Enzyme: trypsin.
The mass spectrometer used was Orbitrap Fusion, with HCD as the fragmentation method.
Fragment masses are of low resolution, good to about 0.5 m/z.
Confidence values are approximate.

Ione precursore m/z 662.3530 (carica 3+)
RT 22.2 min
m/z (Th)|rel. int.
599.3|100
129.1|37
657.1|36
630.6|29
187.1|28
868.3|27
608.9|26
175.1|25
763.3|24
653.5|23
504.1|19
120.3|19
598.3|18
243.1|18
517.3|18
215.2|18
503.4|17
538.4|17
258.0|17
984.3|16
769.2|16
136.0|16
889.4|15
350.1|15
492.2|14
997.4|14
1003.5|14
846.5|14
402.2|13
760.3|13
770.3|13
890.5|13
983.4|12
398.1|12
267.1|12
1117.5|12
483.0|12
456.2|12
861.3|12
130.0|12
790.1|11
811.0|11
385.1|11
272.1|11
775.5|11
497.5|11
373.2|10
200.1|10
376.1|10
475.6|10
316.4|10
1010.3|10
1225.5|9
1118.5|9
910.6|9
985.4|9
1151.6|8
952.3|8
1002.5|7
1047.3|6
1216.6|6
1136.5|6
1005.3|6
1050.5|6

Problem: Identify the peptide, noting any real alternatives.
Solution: RLQENQVDLEEKQSLR 99%

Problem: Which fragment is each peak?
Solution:
175.1 y1
503.4 y4
316.4 y5²⁺
760.3 y6
889.4 y7
1002.5 y8
1117.5 y9
1216.6 y10
608.9 y10²⁺
398.1 b3
769.2 b6
385.1 b6²⁺
868.3 b7
983.4 b8
492.2 b8²⁺
1225.5 b10
129.1 a1
1118.5 y9 M+1

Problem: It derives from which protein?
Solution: Optineurin (optn, Q5M7B7), residues 302 to 317; it is shared, with other genes numbering 2.

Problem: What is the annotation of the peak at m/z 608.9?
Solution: m/z 608.9 is identified as y10²⁺, representing the last 10 residues (VDLEEKQSLR), charge 2+.

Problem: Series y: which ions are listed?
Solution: y1, y4, y5, y6, y7, y8, y9 and y10.

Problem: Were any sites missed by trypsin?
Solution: The chain stayed uncut after R1 and K12, which makes 2.